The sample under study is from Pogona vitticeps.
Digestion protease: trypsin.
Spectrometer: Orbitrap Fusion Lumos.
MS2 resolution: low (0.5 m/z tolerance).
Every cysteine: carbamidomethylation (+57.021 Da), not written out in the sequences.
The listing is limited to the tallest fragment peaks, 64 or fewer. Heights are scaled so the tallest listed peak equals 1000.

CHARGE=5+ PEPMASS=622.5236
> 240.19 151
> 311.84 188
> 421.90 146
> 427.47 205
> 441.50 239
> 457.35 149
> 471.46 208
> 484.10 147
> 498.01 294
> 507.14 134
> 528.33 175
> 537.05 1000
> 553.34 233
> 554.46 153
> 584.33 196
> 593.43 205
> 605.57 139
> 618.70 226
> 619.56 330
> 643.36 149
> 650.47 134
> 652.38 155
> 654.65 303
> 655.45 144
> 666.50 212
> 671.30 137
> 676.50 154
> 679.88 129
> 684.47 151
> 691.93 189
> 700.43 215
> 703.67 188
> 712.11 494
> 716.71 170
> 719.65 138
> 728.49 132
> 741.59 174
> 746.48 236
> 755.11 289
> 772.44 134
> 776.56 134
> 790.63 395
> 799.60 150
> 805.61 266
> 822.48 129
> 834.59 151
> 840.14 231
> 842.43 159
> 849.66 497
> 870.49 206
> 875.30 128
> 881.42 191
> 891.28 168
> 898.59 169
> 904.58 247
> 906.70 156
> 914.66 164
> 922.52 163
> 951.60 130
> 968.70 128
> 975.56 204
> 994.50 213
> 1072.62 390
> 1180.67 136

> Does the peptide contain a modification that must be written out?
No, nothing to report.

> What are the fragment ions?
746.48 = y6, 904.58 = y8 +AS, 975.56 = y9 +A, 1072.62 = y10 +P, 537.05 = y10++, 593.43 = y11++ +I, 584.33 = b5, 881.42 = b7 +CH, 994.50 = b8 +I, 498.01 = b8++, 654.65 = b11++ +LEA, 849.66 = b14++ +DCD, 728.49 = y6-H2O, 712.11 = b12++ or b18+++

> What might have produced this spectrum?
{"AQRLDCHILEADCDILIPAASEKQLTK": 0.99}

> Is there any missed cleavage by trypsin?
2, namely after R3 and K23.

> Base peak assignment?
m/z 537.05 = y10++; the last 10 residues (PAASEKQLTK), charge 2+.

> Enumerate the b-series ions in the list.
b5, b7, b8, b11 and b14.

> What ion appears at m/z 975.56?
The ion at m/z 975.56 is y9, corresponding to the last 9 residues (AASEKQLTK), charge 1+.